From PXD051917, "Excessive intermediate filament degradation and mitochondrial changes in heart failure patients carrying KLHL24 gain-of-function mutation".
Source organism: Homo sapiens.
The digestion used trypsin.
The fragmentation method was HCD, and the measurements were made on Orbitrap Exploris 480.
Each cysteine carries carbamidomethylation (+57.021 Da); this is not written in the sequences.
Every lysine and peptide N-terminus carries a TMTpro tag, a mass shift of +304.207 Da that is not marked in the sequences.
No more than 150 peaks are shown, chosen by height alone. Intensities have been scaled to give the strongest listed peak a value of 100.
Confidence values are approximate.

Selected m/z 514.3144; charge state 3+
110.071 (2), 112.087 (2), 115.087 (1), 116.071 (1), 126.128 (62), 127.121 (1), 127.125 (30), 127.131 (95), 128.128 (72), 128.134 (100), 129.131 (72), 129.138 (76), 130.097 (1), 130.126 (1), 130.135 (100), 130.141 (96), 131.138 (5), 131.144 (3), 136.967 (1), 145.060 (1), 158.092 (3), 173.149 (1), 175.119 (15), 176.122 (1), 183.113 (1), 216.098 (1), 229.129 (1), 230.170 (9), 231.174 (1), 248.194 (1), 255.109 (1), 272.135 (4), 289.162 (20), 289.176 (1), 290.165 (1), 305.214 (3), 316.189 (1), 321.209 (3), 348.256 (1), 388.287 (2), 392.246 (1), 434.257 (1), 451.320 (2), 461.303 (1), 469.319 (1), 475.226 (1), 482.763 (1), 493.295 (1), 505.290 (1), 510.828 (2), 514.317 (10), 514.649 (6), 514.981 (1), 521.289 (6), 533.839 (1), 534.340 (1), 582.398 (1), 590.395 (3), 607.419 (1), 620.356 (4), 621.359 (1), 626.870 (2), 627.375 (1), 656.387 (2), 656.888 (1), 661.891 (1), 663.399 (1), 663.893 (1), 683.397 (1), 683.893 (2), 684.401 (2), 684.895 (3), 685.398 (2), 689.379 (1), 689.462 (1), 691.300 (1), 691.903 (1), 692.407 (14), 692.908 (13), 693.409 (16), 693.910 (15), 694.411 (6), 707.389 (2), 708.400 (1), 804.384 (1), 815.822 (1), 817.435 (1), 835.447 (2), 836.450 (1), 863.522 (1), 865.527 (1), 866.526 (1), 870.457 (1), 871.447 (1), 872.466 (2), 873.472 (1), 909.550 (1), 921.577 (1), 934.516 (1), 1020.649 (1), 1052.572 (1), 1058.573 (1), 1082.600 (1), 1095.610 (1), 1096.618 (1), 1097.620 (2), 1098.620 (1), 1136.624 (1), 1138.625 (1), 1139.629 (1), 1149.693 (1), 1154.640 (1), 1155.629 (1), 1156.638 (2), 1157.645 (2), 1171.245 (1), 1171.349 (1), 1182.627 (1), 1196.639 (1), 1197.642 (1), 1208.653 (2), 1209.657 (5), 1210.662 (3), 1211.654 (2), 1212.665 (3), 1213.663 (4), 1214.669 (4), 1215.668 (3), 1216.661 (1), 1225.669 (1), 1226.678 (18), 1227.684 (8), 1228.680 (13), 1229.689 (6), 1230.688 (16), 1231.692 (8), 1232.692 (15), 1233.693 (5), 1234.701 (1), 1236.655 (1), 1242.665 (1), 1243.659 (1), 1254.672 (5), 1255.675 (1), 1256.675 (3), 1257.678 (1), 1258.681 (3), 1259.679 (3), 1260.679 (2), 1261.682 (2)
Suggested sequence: SEVSQVKR (confidence 99%)
PTMs: only the fixed ones; Theoretical neutral mass: 1539.9230 Da; Bonds covered: 7 of 7; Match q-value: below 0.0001; Source protein: Ankycorbin (RAI14, Q9P0K7); Protein's organism: Homo sapiens; Measured neutral mass: 1539.921 Da; Residues whose order the peaks leave open: none
Peak identities: y1+ 175.12 | y2+ 607.42 | y5+ 921.58 | y6+ 1020.65 | y6++ 510.83 | y7+ 1149.69 | b1+ 392.25 | b2+ 521.29 | b3+ 620.36 | b4+ 707.39 | b5+ 835.45 | b6+ 934.52 | y1-NH3+ 158.09 | y2-NH3+ 590.40 | y3-NH3+ 689.46 | b4-H2O+ 689.38 | b5-H2O+ 817.44 | a2+ 493.30 | precursor+++ 514.32 | imm. R-NH3 112.09 | tag ion 305.21 | tag reporter 126.13 | tag reporter 127.12 | tag reporter 127.13 | tag reporter 127.13 | tag reporter 128.13 | tag reporter 128.13 | tag reporter 129.13 | tag reporter 129.14 | tag reporter 130.14 | tag reporter 130.14 | tag reporter 131.14 | tag reporter 131.14 | y1+ isotope 176.12 | precursor+++ isotope 514.65 | precursor+++ 2nd isotope 514.98 | b3+ isotope 621.36 | b5+ isotope 836.45